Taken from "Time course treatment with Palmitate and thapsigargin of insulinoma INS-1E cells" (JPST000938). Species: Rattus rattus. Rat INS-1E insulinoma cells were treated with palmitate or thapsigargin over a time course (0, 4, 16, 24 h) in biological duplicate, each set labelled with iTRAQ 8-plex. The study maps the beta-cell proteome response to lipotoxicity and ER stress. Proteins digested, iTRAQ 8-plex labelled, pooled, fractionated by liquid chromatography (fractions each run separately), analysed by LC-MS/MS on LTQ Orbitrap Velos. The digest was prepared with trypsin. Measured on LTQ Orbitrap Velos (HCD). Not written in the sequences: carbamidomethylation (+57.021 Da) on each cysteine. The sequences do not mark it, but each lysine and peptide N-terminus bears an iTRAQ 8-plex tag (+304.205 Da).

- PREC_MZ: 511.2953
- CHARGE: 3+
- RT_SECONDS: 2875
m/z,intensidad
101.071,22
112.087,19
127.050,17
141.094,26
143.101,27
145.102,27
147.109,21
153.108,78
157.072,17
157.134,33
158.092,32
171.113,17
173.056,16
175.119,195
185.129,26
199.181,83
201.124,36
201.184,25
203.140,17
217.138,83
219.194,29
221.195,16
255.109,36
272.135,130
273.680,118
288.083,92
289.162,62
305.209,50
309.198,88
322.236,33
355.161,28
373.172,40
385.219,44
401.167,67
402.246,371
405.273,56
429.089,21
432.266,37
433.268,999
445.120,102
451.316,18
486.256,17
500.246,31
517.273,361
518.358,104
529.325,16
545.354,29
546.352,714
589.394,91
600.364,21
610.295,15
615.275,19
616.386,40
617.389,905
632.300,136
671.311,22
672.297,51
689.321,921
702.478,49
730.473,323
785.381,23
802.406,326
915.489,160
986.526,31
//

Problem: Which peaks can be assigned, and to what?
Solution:
175.119 → y(1)
289.162 → y(2)
402.246 → y(3)
517.273 → y(4)
632.300 → y(5)
689.321 → y(6)
802.406 → y(7)
915.489 → y(8)
986.526 → y(9)
433.268 → b(1)
546.352 → b(2)
617.389 → b(3)
730.473 → b(4)
158.092 → y(1)-NH3
272.135 → y(2)-NH3
385.219 → y(3)-NH3
500.246 → y(4)-NH3
615.275 → y(5)-NH3
671.311 → y(6)-H2O
672.297 → y(6)-NH3
785.381 → y(7)-NH3
529.325 → b(2)-NH3
600.364 → b(3)-NH3
405.273 → a(1)
518.358 → a(2)
589.394 → a(3)
702.478 → a(4)
157.134 → LA-CO internal
171.113 → IG internal
173.056 → GD internal
185.129 → LA internal
288.083 → GDD internal
401.167 → IGDD internal
101.071 → Q immonium
112.087 → R-NH3 immonium
305.209 → whole tag

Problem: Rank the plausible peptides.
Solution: QLALIGDDINR
Estimated confidence: 99%
Other candidates: n/a

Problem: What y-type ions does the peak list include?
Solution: y1, y2, y3, y4, y5, y6, y7, y8 and y9.